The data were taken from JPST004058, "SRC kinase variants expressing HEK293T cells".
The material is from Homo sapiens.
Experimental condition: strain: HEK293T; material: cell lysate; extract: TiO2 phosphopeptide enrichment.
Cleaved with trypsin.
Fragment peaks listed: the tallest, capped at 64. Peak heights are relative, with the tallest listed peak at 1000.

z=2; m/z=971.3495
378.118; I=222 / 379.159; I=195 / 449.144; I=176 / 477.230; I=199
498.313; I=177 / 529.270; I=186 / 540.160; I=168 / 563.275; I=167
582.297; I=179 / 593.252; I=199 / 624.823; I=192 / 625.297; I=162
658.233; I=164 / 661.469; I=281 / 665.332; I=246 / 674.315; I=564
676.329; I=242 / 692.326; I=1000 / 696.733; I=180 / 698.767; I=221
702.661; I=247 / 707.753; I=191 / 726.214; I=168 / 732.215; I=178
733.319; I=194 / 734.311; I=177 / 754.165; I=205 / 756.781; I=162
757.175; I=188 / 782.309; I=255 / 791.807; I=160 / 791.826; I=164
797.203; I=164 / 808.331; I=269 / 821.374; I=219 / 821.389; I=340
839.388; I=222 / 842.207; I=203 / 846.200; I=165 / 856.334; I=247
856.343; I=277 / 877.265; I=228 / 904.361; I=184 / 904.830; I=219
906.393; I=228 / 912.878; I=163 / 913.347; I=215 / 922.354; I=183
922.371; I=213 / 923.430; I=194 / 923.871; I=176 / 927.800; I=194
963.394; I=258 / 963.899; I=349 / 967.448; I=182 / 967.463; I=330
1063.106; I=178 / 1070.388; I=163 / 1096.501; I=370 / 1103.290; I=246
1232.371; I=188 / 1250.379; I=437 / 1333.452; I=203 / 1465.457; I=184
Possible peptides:
* VVDYSQFQES(ph)DDADED, leaning
Precursor neutral mass: 1940.684 Da
Matched peaks: 378.118 is y3, 449.144 is y4, 846.200 is y7, 1103.290 is y9, 1250.379 is y10, 1465.457 is y12, 477.230 is b4, 692.326 is b6, 839.388 is b7, 967.448 is b8, 1096.501 is b9, 877.265 is y8-H3PO4, 1232.371 is y10-H2O, 674.315 is b6-H2O, 821.389 is b7-H2O, 922.354 is p-H3PO4^2, 379.159 is int YSQ